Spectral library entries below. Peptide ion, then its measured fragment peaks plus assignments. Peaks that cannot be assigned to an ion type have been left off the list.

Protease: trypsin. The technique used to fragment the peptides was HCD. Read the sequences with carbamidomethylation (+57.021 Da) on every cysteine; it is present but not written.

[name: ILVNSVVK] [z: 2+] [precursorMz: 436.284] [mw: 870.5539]
147.113[7%] y1;
185.165[6%] internal LV-CO;
187.107[3%] internal SV;
199.180[65%] a2;
202.082[4%] internal NS;
213.159[4%] internal LV;
214.117[7%] internal VN;
227.175[24%] b2;
246.181[16%] y2;
283.140[20%] internal VNS-H2O;
301.150[27%] internal VNS;
327.202[2%] internal LVN;
345.250[4%] y3;
400.218[19%] internal VNSV;
414.234[6%] internal LVNS;
432.280[9%] y4;
529.301[3%] y5-NH3;
546.323[23%] y5;
628.371[4%] y6-NH3;
645.391[100%] y6;
758.475[46%] y7
ID confidence: high, 99%

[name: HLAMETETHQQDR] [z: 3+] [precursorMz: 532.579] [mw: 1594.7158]
175.119[55%] y1;
203.084[19%] internal AM;
223.155[100%] a2;
239.116[10%] internal TH;
251.151[91%] b2;
304.176[17%] b3-H2O;
342.164[38%] b6(2+);
392.689[44%] y6(2+);
418.206[21%] y3;
453.226[11%] b4;
507.735[21%] y8(2+);
528.256[11%] y4-H2O;
546.266[97%] y4;
637.772[12%] y10(2+);
665.312[14%] b6-H2O;
673.296[21%] y11(2+);
683.322[60%] b6;
784.374[50%] y6;
913.421[20%] b8;
1143.505[20%] y9
ID confidence: high, 99%

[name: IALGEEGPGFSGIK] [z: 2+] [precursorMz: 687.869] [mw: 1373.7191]
147.112[15%] y1;
157.134[47%] a2;
171.113[11%] internal LG;
185.129[78%] b2;
187.071[16%] internal GE;
298.104[5%] internal GEE-H2O;
300.155[15%] internal LGE;
316.115[13%] internal GEE;
317.218[6%] y3;
404.249[26%] y4;
551.321[5%] y5;
608.341[5%] y6;
705.391[40%] y7;
762.413[80%] y8;
873.446[12%] y9-H2O;
891.453[48%] y9;
1020.505[24%] y10;
1059.508[5%] y11-H2O;
1060.521[5%] y11-H2O 13C;
1077.521[100%] y11;
1190.606[30%] y12;
1261.649[17%] y13
ID confidence: high, 98%